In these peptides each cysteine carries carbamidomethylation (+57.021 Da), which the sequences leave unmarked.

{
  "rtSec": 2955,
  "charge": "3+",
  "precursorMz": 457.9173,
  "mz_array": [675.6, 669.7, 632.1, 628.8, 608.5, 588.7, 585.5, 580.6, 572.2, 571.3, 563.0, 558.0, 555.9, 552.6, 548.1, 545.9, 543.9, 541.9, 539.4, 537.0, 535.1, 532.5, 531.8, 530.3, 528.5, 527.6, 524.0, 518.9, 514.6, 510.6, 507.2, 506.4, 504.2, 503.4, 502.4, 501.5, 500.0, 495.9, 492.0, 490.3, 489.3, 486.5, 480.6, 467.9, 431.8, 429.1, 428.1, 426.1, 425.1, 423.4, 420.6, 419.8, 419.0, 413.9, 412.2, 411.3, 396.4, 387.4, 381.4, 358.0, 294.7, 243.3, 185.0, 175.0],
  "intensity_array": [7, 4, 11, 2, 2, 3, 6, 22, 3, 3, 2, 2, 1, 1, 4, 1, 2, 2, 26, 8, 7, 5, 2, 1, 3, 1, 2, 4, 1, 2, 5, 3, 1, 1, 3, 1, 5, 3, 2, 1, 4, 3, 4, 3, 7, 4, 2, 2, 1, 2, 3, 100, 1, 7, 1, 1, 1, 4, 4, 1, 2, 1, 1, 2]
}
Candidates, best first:
#1 DPSLNKEVWKR (0.99)
PTMs: none; Chemical formula: C61H98N18O18; Calculated monoisotopic mass: 1370.7306 Da; Error: -0.4 ppm; Cleavages seen: 4 of 10; Protein match: Large ribosomal subunit protein eL31 (rpl31, Q9URX6); Measured neutral mass: 1370.730 Da
Peak annotations: {"y3 +WKR": 489.3, "y8++": 537.0, "y9++ +S": 580.6, "y10+++ +P": 419.8, "y3 isotope": 490.3}

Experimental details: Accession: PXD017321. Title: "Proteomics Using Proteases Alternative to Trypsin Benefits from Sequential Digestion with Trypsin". The sample material stems from Schizosaccharomyces pombe OY26. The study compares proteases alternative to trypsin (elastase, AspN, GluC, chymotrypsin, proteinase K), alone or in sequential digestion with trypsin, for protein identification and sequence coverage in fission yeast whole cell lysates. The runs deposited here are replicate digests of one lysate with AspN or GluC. The sample: strain: oy26; material: whole cell lysate; extract: in-gel digest with AspN. Digestion enzyme: Asp-N. The fragmentation method was CID, and the measurements were made on LTQ Orbitrap Elite. Fragments were measured at unit resolution, so match them within 0.5 m/z.